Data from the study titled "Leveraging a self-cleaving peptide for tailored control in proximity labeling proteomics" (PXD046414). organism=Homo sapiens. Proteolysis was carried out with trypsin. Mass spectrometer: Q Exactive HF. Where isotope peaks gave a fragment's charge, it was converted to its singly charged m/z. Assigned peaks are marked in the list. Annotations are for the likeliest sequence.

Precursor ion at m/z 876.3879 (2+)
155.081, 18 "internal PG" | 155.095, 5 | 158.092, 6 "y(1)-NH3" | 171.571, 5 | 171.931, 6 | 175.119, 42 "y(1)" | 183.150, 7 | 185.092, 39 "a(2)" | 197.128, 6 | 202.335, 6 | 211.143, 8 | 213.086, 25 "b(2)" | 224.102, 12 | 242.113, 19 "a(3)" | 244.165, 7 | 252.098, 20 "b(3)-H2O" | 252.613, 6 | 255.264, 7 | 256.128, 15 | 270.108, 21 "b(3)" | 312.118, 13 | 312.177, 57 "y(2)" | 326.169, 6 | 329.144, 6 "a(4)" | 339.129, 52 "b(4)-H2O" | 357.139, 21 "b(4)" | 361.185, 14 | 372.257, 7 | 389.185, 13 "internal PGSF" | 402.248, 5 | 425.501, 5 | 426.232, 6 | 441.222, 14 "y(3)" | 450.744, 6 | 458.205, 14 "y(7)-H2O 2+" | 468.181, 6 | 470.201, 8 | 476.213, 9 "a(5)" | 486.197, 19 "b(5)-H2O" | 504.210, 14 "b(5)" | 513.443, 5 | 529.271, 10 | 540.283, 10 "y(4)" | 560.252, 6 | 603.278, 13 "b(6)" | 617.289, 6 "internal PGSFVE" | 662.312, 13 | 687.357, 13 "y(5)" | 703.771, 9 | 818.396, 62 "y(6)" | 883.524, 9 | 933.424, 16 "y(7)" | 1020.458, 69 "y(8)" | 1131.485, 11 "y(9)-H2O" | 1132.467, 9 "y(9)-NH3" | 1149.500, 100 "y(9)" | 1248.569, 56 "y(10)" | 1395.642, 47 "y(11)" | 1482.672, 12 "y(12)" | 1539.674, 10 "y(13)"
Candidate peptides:
#1 DPGSFVESDMFVEHR | 99%
Modified residues: none | Chemical formula: C76H110N20O26S | Precursor mass error: -0.5 ppm | Intensity explained: 79% | Bonds covered: 13 of 14 | From protein: Propionyl-CoA carboxylase beta chain, mitochondrial (PCCB, P05166) | Protein positions: 75-89 | Organism: Homo sapiens | Observed mass: 1750.761 Da | Termini: one end was not made by the enzyme